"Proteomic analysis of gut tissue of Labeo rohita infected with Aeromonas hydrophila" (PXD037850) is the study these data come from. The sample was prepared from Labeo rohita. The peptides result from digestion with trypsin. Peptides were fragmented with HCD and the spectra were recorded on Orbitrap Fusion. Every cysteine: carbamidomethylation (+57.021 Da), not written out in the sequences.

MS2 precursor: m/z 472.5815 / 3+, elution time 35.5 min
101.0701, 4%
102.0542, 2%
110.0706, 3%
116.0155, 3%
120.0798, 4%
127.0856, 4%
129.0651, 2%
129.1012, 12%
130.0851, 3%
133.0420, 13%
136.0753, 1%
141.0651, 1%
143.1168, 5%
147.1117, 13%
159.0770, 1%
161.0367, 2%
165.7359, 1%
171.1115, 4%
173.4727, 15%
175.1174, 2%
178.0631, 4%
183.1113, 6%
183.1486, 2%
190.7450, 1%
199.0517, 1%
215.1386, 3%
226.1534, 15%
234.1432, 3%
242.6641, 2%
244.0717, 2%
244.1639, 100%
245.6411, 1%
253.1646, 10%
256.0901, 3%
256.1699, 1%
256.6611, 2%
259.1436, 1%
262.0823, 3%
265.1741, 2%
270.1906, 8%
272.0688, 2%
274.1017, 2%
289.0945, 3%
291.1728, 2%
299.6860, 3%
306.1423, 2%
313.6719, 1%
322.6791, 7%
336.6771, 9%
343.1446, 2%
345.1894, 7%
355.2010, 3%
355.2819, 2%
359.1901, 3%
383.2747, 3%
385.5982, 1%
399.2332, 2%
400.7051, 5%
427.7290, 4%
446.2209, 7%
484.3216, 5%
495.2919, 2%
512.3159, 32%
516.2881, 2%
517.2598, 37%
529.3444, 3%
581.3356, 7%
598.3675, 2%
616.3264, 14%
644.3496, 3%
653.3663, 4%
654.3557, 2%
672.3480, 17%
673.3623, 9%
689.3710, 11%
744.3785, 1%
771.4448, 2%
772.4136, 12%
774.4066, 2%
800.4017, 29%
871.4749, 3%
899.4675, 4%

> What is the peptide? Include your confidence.
1) LRLECQVASDPK (very high, 99%)

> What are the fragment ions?
- 101.07: Imm-Q
- 102.05: Imm-E
- 127.09: b2-NH3++
- 129.10: y1-H2O
- 130.09: y1-NH3
- 133.04: Imm-C(cam)
- 141.07: int. AS-H2O
- 143.12: int. VA-CO
- 147.11: y1
- 159.08: int. AS
- 171.11: int. VA
- 226.15: y2-H2O
- 244.16: y2
- 253.16: b2-NH3
- 256.09: int. ASD-H2O
- 256.66: b4++
- 270.19: b2
- 274.10: int. ASD
- 289.09: int. CQ
- 336.68: b5++
- 355.28: a3
- 359.19: y3
- 383.27: b3
- 399.23: int. RLE
- 400.71: b6++
- 446.22: y4
- 484.32: a4
- 495.29: b4-NH3
- 512.32: b4
- 517.26: y5
- 616.33: y6
- 644.35: a5
- 672.35: b5
- 744.38: y7
- 772.41: a6
- 800.40: b6
- 871.47: a7
- 899.47: b7